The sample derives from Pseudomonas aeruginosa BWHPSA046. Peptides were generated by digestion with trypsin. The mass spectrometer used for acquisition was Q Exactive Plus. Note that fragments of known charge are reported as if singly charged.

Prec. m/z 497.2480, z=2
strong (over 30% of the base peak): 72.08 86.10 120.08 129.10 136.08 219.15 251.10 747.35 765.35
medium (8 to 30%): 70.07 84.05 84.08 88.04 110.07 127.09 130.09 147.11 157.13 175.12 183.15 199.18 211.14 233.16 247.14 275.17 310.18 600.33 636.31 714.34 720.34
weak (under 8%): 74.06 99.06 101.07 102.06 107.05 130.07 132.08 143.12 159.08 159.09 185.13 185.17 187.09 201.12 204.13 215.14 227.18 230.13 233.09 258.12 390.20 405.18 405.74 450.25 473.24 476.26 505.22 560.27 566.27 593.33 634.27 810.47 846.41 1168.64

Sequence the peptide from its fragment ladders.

The precursor at m/z 497.2480 with charge 2+ has a neutral mass of 992.481 Da.

Here is the y series, read from the C-terminus and starting from water plus a proton (19.018):
y1 147.11: +128.09 = K
y2 204.13: +57.02 = G
y3 275.17: +71.04 = A
y4 390.20: +115.03 = D
y5 505.22: +115.02 = D
y6 634.27: +129.05 = E
y7 747.35: +113.08 = L/I
y8 846.41: +99.06 = V
Last y -> MH+ (whole peptide): 147.08 = F

The peptide FVLEDDAGK is the match, with a theoretical mass of 992.481 Da. These steps cannot tell L from I.

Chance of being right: 0.99
Peak identities: 147.11 y1 | 204.13 y2 | 275.17 y3 | 390.20 y4 | 505.22 y5 | 634.27 y6 | 747.35 y7 | 846.41 y8 | 247.14 b2 | 129.10 y1-H2O | 130.09 y1-NH3 | 187.09 y4-NH3²⁺ | 219.15 a2 | 72.08 immonium V | 84.05 immonium E-H2O | 84.08 immonium K-NH3 | 86.10 immonium L/I | 88.04 immonium D | 102.06 immonium E | 120.08 immonium F